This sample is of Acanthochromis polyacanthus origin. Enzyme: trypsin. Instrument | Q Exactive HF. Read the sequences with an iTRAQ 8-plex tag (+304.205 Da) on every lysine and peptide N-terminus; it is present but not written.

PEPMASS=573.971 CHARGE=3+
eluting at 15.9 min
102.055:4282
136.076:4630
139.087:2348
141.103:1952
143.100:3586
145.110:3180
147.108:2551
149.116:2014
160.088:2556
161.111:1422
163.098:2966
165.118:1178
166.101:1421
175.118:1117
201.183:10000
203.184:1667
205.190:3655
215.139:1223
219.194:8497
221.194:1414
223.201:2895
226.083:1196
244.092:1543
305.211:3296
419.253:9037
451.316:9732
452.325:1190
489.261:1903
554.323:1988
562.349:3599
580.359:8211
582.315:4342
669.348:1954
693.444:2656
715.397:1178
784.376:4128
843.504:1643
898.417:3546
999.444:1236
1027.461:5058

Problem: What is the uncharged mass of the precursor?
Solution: Take the m/z, subtract 1.00728, multiply what remains by 3, and you get 1718.891 Da.

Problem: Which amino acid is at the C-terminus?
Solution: K, that is, lysine.

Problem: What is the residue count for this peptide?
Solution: Residues: 9.

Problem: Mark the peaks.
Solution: 102.055 [immonium E]; 136.076 [immonium Y]; 226.083 [int(NE-H2O)]; 244.092 [int(NE)]; 305.211 [cleaved tag]; 419.253 [b(1)]; 451.316 [y(1)]; 554.323 [a(2)]; 562.349 [y(2)-H2O]; 580.359 [y(2)]; 582.315 [b(2)]; 669.348 [b(3)]; 693.444 [y(3)]; 784.376 [b(4)]; 898.417 [b(5)]; 1027.461 [b(6)]

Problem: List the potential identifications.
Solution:
1) NYSDNELEK, secure

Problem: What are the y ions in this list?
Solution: y1, y2 and y3.

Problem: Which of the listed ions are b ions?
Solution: b1, b2, b3, b4, b5 and b6.